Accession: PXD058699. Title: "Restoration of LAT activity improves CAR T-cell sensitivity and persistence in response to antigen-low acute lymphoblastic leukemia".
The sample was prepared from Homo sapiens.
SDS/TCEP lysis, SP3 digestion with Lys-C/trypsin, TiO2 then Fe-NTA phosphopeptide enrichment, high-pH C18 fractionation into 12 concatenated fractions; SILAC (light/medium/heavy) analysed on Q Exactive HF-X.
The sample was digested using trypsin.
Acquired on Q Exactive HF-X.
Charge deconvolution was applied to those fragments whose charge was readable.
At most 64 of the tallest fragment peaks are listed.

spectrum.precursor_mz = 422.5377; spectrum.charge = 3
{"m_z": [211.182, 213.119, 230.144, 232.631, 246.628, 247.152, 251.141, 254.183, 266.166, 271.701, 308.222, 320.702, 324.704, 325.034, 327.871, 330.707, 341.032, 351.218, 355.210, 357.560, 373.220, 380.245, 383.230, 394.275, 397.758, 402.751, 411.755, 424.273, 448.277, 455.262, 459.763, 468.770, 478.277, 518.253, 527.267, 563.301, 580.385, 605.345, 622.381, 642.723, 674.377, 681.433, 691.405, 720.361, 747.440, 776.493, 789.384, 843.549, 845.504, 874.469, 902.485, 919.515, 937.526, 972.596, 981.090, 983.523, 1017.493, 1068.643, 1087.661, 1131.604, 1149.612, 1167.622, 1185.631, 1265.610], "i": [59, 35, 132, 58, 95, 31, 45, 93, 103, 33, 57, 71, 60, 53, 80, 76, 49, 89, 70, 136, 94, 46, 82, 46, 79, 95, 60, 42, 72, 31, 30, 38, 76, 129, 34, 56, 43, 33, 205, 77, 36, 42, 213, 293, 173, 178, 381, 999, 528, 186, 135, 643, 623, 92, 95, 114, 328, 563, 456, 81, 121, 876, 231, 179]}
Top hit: R(+6.02)R(+6.02)S(+79.97)LDS(+79.97)IDK(+4.03) (fair, 80%); alternatively R(+6.02)R(+6.02)S(+79.97)LDS(+79.97)LDK(+4.03) (speculative, 15%)
Neutral mass: 1264.591 Da
Explained peaks for the first candidate: 266.166 -> y2 | 246.628 -> b3²⁺ | 720.361 -> b5 | 448.277 -> y4-H3PO4 | 563.301 -> y5-H3PO4 | 308.222 -> b2-NH3 | 394.275 -> b3-H3PO4 | 254.183 -> b4-H3PO4²⁺ | 622.381 -> b5-H3PO4 | 789.384 -> b6-H3PO4 | 1017.493 -> b8-H3PO4